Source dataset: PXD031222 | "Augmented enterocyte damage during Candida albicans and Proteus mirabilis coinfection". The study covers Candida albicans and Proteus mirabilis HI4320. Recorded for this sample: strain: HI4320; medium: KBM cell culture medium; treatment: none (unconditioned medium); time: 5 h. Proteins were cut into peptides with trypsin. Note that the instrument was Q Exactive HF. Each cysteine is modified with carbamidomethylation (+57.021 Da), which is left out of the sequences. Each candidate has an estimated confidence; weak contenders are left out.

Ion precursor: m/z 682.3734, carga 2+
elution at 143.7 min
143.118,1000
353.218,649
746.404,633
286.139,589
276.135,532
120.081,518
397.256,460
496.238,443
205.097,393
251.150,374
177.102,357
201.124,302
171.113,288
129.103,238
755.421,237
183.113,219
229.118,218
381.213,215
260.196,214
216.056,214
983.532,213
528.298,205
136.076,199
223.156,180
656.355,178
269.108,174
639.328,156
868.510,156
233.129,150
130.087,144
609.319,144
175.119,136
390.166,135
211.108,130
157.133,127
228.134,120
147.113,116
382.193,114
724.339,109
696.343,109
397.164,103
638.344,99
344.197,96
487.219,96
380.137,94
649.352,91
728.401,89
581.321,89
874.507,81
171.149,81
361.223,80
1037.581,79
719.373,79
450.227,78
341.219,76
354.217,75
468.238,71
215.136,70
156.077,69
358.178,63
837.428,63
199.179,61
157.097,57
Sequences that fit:
* [-17.0265]-QVGIDLVQMHLK, probability 99%
Modifications: cyclisation to pyroglutamate on the N-terminus | Formula: C61H102N16O17S | Calculated mass: 1362.7330 Da | Precursor mass error: -0.5 ppm | Bond coverage: 9 of 11 | Residues the ladder does not order: Q1-V2, G3-I4
Assignments: 129.10 y1-H2O; 130.09 y1-NH3; 147.11 y1; 183.11 a2; 211.11 b2; 260.20 y2; 286.14 int. GID; 341.22 int. LVQ; 353.22 a4; 381.21 b4; 382.19 int. MHL; 397.16 int. QMH; 397.26 y3; 496.24 b5; 528.30 y4; 609.32 b6; 639.33 y5-NH3; 656.36 y5; 755.42 y6; 868.51 y7; 983.53 y8